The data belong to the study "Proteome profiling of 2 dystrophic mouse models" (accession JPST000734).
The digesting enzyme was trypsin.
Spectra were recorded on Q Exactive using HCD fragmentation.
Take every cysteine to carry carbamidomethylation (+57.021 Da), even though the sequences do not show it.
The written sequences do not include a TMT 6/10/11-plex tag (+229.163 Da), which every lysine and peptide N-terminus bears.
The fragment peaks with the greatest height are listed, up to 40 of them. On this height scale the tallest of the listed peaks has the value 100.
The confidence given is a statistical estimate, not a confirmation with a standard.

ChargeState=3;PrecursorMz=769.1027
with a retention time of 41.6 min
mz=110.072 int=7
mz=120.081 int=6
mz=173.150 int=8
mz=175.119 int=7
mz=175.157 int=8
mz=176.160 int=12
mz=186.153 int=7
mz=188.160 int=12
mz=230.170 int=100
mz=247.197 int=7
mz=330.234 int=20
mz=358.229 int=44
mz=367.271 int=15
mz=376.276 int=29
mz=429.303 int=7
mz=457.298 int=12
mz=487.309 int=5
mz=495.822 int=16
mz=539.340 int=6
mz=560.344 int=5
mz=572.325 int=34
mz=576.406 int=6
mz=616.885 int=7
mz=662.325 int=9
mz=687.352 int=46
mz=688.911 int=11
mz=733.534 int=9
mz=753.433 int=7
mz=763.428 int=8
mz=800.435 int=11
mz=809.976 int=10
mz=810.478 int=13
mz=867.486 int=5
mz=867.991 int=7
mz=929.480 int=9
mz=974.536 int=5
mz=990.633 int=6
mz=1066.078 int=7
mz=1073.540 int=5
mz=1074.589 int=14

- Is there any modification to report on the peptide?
  No reportable modification.

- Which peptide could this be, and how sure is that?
  QVDDLEGSLEQEKK
Confidence in the match: 0.99

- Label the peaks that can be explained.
  230.170 [tag ion], 330.234 [a1], 358.229 [b1], 367.271 [y2++], 376.276 [y1], 429.303 [a2], 457.298 [b2], 487.309 [y4-NH3++], 495.822 [y4++], 560.344 [y5++], 572.325 [b3], 616.885 [y6++], 687.352 [b4], 688.911 [y8++], 733.534 [y2], 753.433 [y9++], 763.428 [prec-NH3+++], 800.435 [b5], 809.976 [y10++], 810.478 [y10++ isotope], 867.486 [y11++], 867.991 [y11++ isotope], 929.480 [b6], 974.536 [y13++], 990.633 [y4], 1073.540 [b8]

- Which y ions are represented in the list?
  y1, y2, y4, y5, y6, y8, y9, y10, y11 and y13.

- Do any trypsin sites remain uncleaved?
  1, located after K13.

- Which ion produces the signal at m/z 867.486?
  What appears at m/z 867.486 is y11++, namely the last 11 residues (DLEGSLEQEKK), charge 2+.

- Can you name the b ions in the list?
  b1, b2, b3, b4, b5, b6 and b8.